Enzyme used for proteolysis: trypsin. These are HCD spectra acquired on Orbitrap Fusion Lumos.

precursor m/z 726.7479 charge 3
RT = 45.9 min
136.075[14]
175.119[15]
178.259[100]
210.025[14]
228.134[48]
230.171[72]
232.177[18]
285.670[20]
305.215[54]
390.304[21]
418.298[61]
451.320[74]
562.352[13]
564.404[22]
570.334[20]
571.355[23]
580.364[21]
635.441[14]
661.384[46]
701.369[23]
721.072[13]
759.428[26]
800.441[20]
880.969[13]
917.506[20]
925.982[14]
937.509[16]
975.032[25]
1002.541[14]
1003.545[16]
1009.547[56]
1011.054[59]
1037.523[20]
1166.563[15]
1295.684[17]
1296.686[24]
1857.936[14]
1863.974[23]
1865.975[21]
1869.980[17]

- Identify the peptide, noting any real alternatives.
  [TMTpro]-IQDFNDEK[TMTpro]EK[TMTpro] - very high, 99%

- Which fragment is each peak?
  305.215,whole tag
390.304,a1
418.298,b1
451.320,y1
562.352,y2-18
571.355,y4^2+
580.364,y2
661.384,b3
721.072,p-17^3+
759.428,y7^2+
880.969,y9^2+
1037.523,b6
1166.563,b7

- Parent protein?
  Vacuolar protein sorting 13D (Vps13d, B1ART2), residues 94 to 103.

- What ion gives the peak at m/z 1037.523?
  The ion at m/z 1037.523 is b6, corresponding to the first 6 residues (IQDFND), charge 1+.

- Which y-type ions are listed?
  y1, y2, y4, y7 and y9.

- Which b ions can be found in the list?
  b1, b3, b6 and b7.